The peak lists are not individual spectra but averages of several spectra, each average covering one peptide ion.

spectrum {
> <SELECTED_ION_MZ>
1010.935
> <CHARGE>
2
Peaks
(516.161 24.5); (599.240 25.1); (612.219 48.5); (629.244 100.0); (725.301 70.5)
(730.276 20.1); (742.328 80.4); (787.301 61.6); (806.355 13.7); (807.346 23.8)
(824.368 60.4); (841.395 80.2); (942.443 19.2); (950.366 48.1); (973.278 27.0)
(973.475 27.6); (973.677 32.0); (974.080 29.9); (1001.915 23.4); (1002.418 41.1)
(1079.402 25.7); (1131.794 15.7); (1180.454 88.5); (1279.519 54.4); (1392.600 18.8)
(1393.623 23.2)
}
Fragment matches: 599.240 y4, 730.276 y5, 787.301 y6, 950.366 y7, 1079.402 y8, 1180.454 y9, 1279.519 y10, 1392.600 y11, 516.161 b5, 629.244 b6, 742.328 b7, 841.395 b8, 942.443 b9, 612.219 b6-NH3, 725.301 b7-NH3, 824.368 b8-NH3, 1001.915 p-H2O++, 1002.418 p-NH3++, 1393.623 y11 isotope
Possible peptides: {"DDNGNLLVTEYGMC[+57.0215]EYK": "99%"}
Chemical formula: C85H129N21O32S2
Cleavages seen: 9 of 16
Order taken from the database: D1-N5, C14-K17

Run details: Source species: Zea mays. These are CID spectra.